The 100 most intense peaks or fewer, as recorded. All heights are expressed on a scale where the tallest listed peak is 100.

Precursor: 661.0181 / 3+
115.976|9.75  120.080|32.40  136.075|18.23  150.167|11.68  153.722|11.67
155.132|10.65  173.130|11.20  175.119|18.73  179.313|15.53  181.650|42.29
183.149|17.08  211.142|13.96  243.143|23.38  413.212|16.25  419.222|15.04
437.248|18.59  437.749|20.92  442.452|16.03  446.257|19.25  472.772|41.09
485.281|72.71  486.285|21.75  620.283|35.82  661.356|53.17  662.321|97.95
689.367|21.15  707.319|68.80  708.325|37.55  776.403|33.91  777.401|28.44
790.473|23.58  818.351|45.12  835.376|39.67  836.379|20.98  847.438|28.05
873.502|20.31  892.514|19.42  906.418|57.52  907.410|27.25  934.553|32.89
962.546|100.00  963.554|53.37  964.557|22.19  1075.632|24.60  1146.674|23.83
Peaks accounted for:
  620.283 y6
  707.319 y7
  835.376 y8
  906.418 y9
  790.473 b6
  446.257 b7++
  962.546 b8
  1075.632 b9
  1146.674 b10
  818.351 y8-NH3
  873.502 b7-H2O
  437.248 b7-H2O++
  437.749 b7-NH3++
  472.772 b8-H2O++
  934.553 a8
  183.149 internal PL-CO
  211.142 internal PL
  120.080 F immonium
  136.075 Y immonium
  708.325 y7 iso1
  836.379 y8 iso1
  963.554 b8 iso1
  964.557 b8 iso2
Proposed peptide: YLRPLFTALAQSGGTEEK
Assignment confidence: 0.90
Not ruled out: nothing close
Modified residues: none
Bonds covered: 7 of 17
Residues the ladder does not order: Y1-F6, G13-K18

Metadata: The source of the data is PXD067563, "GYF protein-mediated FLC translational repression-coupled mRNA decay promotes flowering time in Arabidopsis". Species sampled: Arabidopsis thaliana. The sample: material: seedlings; time: 1 week old; genotype: wild type; treatment: GFP-Trap pull-down; extract: GFP-Trap immunoprecipitate, on-bead digest. Protease: trypsin. Recorded with HCD fragmentation (instrument: Orbitrap Eclipse).